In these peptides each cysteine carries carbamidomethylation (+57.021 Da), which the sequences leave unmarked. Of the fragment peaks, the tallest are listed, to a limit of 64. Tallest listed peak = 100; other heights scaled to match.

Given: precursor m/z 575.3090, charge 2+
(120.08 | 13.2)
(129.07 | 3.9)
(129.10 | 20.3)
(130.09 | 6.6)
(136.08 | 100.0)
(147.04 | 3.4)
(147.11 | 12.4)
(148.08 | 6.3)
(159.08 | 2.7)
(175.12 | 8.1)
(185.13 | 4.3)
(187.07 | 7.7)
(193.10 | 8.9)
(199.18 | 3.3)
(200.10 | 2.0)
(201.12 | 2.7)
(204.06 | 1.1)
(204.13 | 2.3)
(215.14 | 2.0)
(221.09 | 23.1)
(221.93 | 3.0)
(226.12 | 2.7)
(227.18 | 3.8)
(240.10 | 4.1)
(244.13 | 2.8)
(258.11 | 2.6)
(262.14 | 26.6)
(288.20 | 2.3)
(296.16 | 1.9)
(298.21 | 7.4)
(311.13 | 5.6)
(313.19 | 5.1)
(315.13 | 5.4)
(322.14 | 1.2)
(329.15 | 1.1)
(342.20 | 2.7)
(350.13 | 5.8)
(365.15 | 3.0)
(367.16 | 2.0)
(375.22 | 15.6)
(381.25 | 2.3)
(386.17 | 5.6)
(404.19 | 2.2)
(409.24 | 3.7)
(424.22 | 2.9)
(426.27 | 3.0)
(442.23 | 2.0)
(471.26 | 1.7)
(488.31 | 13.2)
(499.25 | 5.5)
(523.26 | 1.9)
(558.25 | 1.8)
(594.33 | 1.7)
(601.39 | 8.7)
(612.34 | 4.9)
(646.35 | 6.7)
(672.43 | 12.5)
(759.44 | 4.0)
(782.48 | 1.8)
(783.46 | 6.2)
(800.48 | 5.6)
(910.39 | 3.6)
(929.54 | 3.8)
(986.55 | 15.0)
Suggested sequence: YGEQALLIDK (confidence 0.99)
Modifications: none | Formula: C52H84N12O17 | Calculated mass: 1148.6077 Da | Matched intensity: 78% | Source protein: Inactive peptidyl-prolyl cis-trans isomerase FKBP6 (Fkbp6, Q91XW8) | Protein positions: 241-250 | Organism: Mus musculus | Observed mass: 1148.603 Da
Fragment ions:
(120.08 | 13.2) [?]
(129.07 | 3.9) [?]
(129.10 | 20.3) [y1-H2O+]
(130.09 | 6.6) [y1-NH3+]
(136.08 | 100.0) [immonium Y]
(147.04 | 3.4) [?]
(147.11 | 12.4) [y1+]
(148.08 | 6.3) [?]
(159.08 | 2.7) [GE-CO internal]
(175.12 | 8.1) [?]
(185.13 | 4.3) [AL internal]
(187.07 | 7.7) [GE internal]
(193.10 | 8.9) [a2+]
(199.18 | 3.3) [LL-CO internal]
(200.10 | 2.0) [QA internal]
(201.12 | 2.7) [?]
(204.06 | 1.1) [?]
(204.13 | 2.3) [?]
(215.14 | 2.0) [?]
(221.09 | 23.1) [b2+]
(221.93 | 3.0) [?]
(226.12 | 2.7) [?]
(227.18 | 3.8) [LL internal]
(240.10 | 4.1) [EQ-H2O internal]
(244.13 | 2.8) [y2-H2O+]
(258.11 | 2.6) [EQ internal]
(262.14 | 26.6) [y2+]
(288.20 | 2.3) [?]
(296.16 | 1.9) [?]
(298.21 | 7.4) [ALL internal]
(311.13 | 5.6) [EQA-H2O internal]
(313.19 | 5.1) [QAL internal]
(315.13 | 5.4) [GEQ internal]
(322.14 | 1.2) [a3+]
(329.15 | 1.1) [EQA internal]
(342.20 | 2.7) [LID internal]
(350.13 | 5.8) [b3+]
(365.15 | 3.0) [?]
(367.16 | 2.0) [?]
(375.22 | 15.6) [y3+]
(381.25 | 2.3) [?]
(386.17 | 5.6) [GEQA internal]
(404.19 | 2.2) [?]
(409.24 | 3.7) [?]
(424.22 | 2.9) [?]
(426.27 | 3.0) [QALL internal]
(442.23 | 2.0) [EQAL internal]
(471.26 | 1.7) [?]
(488.31 | 13.2) [y4+]
(499.25 | 5.5) [?]
(523.26 | 1.9) [?]
(558.25 | 1.8) [?]
(594.33 | 1.7) [?]
(601.39 | 8.7) [y5+]
(612.34 | 4.9) [?]
(646.35 | 6.7) [?]
(672.43 | 12.5) [y6+]
(759.44 | 4.0) [?]
(782.48 | 1.8) [y7-H2O+]
(783.46 | 6.2) [y7-NH3+]
(800.48 | 5.6) [y7+]
(910.39 | 3.6) [?]
(929.54 | 3.8) [y8+]
(986.55 | 15.0) [y9+]

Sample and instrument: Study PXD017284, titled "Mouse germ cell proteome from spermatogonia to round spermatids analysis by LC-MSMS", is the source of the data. The sample analysed here came from Mus musculus. The protease used was trypsin. Run on Q Exactive HF, fragmented with HCD.